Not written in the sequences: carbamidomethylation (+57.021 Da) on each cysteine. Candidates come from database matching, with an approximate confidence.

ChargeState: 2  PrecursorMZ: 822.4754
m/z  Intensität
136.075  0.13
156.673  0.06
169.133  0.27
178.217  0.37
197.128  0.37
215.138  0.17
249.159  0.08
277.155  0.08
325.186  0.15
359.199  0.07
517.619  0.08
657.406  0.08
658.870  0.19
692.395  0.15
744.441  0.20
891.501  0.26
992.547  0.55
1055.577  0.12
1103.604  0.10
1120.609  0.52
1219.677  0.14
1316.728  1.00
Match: ITIPVQTFSNLQIR(+14.02)
Certainty: 0.85
Modifications: methylation on R14
Chemical formula: C75H126N20O21
Precursor mass error: -2.7 ppm
Bonds covered: 8 of 13
From protein: Glial fibrillary acidic protein (GFAP, P14136)
Neutral mass: 1642.936 Da
Stretches of unproven order: I1-T2, N10-R14
Marked peaks: 197.128 [b2-18]; 215.138 [b2]; 325.186 [internal PVQ]; 657.406 [y5]; 658.870 [y11^2]; 744.441 [y6]; 891.501 [y7]; 992.547 [y8]; 1120.609 [y9]; 1219.677 [y10]; 1316.728 [y11]

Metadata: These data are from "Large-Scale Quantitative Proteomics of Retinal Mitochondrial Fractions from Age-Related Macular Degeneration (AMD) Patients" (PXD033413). The biological source of the sample is Homo sapiens. Conditions of this sample: material: retinal pigment epithelium, organelle-enriched fraction; clinical group: early AMD (Minnesota Grading System stage 2). Digestion: trypsin. Which instrument? Orbitrap Fusion Lumos.